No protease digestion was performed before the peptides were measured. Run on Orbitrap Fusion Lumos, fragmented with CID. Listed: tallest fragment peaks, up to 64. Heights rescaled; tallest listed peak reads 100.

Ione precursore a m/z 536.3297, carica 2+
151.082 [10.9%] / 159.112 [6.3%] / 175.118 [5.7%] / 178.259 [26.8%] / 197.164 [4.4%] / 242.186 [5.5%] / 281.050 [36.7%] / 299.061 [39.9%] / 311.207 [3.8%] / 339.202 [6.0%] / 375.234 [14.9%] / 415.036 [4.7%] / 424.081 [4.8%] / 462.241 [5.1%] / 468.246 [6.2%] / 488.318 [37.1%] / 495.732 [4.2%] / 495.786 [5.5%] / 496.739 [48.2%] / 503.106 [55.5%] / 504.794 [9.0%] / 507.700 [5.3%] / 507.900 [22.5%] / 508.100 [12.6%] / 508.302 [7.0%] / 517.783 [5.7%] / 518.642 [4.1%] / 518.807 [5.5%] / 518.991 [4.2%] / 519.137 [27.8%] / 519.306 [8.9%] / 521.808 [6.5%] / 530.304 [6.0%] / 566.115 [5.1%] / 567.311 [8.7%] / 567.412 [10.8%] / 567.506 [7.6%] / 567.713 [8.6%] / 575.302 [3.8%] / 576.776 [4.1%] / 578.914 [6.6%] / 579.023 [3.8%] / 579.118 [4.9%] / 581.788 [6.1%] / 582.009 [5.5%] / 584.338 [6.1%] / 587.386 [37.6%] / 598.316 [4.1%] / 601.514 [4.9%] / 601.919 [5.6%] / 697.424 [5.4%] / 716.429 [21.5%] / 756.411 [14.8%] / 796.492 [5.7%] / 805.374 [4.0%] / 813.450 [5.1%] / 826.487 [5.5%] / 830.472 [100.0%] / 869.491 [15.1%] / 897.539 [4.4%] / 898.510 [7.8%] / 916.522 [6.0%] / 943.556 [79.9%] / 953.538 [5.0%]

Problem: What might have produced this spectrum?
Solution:
#1 KLNEVIVTR (0.99)

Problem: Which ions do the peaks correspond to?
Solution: 175.118 is y1; 242.186 is b2; 339.202 is b3-NH3; 375.234 is y3; 468.246 is b4-NH3; 488.318 is y4; 567.311 is b5-NH3; 584.338 is b5; 587.386 is y5; 697.424 is b6; 716.429 is y6; 796.492 is b7; 813.450 is y7-NH3; 830.472 is y7; 897.539 is b8; 943.556 is y8

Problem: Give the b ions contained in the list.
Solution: b2, b5, b6, b7 and b8.

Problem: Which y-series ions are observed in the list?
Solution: y1, y3, y4, y5, y6, y7 and y8.

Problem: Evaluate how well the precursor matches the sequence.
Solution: The deviation from the calculated m/z of 536.3297 is 0.0 ppm.